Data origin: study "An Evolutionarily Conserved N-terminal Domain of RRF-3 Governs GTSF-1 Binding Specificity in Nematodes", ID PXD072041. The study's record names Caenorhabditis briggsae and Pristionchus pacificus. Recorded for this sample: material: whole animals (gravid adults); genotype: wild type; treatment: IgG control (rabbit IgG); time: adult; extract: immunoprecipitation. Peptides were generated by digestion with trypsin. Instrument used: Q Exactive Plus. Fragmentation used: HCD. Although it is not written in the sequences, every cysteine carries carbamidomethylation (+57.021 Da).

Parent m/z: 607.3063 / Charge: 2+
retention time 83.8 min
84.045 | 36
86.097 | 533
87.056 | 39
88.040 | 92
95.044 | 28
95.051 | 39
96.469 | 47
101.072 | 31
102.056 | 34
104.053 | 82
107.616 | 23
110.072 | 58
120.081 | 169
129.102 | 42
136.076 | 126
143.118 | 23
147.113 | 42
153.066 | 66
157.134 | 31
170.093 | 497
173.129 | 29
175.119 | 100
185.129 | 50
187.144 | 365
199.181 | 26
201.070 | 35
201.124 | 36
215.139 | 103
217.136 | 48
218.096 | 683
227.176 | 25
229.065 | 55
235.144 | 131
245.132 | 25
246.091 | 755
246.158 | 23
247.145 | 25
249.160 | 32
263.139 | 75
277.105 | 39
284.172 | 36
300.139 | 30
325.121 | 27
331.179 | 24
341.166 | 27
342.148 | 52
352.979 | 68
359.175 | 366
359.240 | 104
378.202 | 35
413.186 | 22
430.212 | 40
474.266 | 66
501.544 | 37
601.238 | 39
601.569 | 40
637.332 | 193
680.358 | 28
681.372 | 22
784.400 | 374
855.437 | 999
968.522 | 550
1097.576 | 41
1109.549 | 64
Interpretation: NMIAFYDLAR (99%)
PTMs: none
Monoisotopic mass: 1212.5961 Da
Mass error: +1.6 ppm
Explained intensity: 70%
Bond coverage: 8 of 9
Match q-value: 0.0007
Source protein: H(+)-transporting two-sector ATPase (WBGene00113083, A0A2A6B2L3)
Organism: Pristionchus pacificus
Order not shown by the fragments: N1-M2
Assignments: 175.12 = y1, 246.16 = y2, 359.24 = y3, 474.27 = y4, 637.33 = y5, 784.40 = y6, 855.44 = y7, 968.52 = y8, 246.09 = b2, 359.18 = b3, 430.21 = b4, 229.07 = b2-17, 341.17 = b3-18, 342.15 = b3-17, 413.19 = b4-17, 87.06 = a1, 218.10 = a2, 331.18 = a3, 157.13 = internal IA-28, 185.13 = internal IA, 217.14 = internal MI-28, 245.13 = internal MI, 86.10 = immonium L/I, 88.04 = immonium D, 104.05 = immonium M, 120.08 = immonium F, 136.08 = immonium Y